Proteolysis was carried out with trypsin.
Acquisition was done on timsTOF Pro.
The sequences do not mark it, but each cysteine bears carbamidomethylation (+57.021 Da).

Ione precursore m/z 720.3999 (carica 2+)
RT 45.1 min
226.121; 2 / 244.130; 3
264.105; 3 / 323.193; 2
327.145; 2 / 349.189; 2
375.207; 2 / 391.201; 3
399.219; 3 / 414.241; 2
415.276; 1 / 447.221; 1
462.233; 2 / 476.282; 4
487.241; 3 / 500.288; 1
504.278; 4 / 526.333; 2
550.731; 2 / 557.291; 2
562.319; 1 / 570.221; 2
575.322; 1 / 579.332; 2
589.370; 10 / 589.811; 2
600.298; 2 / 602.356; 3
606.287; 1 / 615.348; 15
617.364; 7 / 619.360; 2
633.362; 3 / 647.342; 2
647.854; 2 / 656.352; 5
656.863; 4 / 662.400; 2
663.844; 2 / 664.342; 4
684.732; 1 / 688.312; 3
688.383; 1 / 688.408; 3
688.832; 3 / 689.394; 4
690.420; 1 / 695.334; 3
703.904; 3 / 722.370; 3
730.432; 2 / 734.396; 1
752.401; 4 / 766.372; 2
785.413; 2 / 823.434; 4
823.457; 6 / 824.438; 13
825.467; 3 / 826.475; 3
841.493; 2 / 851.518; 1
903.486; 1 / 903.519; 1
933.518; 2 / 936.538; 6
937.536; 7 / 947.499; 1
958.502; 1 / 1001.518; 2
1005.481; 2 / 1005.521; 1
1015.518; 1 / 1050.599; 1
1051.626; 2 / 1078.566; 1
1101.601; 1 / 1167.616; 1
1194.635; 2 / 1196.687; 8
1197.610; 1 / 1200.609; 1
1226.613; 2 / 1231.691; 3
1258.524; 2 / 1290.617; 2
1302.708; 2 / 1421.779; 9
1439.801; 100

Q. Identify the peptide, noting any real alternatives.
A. KDFIIAHPSANVK (very strong, 99%)

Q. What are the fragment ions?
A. 615.348 is y6 | 752.401 is y7 | 823.434 is y8 | 936.538 is y9 | 1196.687 is y11 | 656.352 is y12^2 | 244.130 is b2 | 391.201 is b3 | 504.278 is b4 | 617.364 is b5 | 688.408 is b6 | 825.467 is b7 | 1194.635 is b11 | 647.342 is b12^2 | 414.241 is y4-17 | 500.288 is y5-18 | 734.396 is y7-18 | 647.854 is y12-17^2 | 226.121 is b2-18 | 589.370 is a5 | 1439.801 is precursor | 826.475 is b7 iso1 | 937.536 is y9 iso1

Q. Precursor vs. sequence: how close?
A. The error is -5.6 ppm relative to the theoretical m/z of 720.4039.

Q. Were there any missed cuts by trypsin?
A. Yes: after K1 (1 in all).

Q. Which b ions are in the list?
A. b2, b3, b4, b5, b6, b7, b11 and b12.

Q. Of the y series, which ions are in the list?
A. y6, y7, y8, y9, y11 and y12.